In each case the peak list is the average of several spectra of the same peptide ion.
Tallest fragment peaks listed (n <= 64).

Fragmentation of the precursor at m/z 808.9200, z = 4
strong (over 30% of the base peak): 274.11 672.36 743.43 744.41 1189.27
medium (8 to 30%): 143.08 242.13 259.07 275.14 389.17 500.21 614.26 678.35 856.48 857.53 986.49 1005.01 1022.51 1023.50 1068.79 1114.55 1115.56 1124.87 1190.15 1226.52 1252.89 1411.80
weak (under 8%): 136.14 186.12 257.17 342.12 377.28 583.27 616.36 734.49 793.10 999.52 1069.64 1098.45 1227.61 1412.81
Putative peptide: AAVEETKPPVPSGDEKGEPTVEELAGLLDVR (prob. 90%)
PTMs: none; Formula: C140H230N36O51; Monoisotopic mass: 3231.6511 Da; Intensity explained: 77%; Residues the ladder does not order: T6-K7, P8-V10, P11-E18, P19-V21, G26-L28, V30-R31
Interpreted peaks: 143.08 is b2; 242.13 is b3; 257.17 is y2-NH3; 274.11 is y2; 389.17 is y3; 500.21 is b5; 583.27 is b6-H2O; 672.36 is y6; 743.43 is y7; 744.41 is y7 iso1; 793.10 is b23^3; 856.48 is y8; 857.53 is y8 iso1; 1005.01 is y19-H2O^2; 1022.51 is b10; 1023.50 is b10 iso1; 1114.55 is y10; 1124.87 is b22^2; 1189.27 is b23^2; 1252.89 is y24^2; 1411.80 is y13; 1412.81 is y13 iso1

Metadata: The sample was taken from Zea mays. The method of fragmentation was HCD. MS2 resolution: low (0.5 m/z tolerance).